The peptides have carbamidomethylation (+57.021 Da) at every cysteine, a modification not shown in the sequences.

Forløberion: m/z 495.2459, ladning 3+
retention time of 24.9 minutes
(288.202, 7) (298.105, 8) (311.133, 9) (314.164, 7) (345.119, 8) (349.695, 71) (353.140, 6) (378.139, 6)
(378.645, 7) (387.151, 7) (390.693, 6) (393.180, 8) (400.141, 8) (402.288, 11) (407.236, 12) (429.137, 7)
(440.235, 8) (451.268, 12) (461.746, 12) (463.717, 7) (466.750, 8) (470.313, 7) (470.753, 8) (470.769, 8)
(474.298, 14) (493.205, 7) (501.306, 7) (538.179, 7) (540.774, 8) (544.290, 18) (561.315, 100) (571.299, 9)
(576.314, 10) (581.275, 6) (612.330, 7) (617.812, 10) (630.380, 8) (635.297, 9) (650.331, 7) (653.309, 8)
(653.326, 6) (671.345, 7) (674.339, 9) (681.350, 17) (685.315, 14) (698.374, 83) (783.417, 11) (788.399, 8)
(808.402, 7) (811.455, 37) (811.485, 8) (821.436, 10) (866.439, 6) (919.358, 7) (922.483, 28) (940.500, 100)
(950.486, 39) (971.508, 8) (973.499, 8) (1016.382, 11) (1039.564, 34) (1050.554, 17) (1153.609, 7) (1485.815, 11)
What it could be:
* TDNNVEIHCLIR (0.99)
Elemental formula: C61H102N20O21S
Intensity explained: 46%
Protein match: Cytosol non-specific dipeptidase (pepD, P15288)
Residues: 354-365
Taxon: Escherichia coli
Residues whose order the peaks leave open: T1-N3, C9-L10, I11-R12
Explained peaks: y(2) 288.20; y(4) 561.32; y(5) 698.37; y(6) 811.46; y(7) 940.50; y(7)²⁺ 470.75; y(8) 1039.56; y(9) 1153.61; y(4)-NH3 544.29; y(5)-NH3 681.35; y(7)-H2O 922.48; y(7)-H2O²⁺ 461.75

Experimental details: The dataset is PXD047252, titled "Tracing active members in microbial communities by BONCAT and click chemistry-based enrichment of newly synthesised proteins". The study's record names Saccharomyces cerevisiae and Escherichia coli str. K-12 substr. W3110. The sample: extract: newly synthesised protein eluate (amino acid-blocked streptavidin beads). Proteins were digested with trypsin. MS instrument: Bruker Daltonics timsTOF series.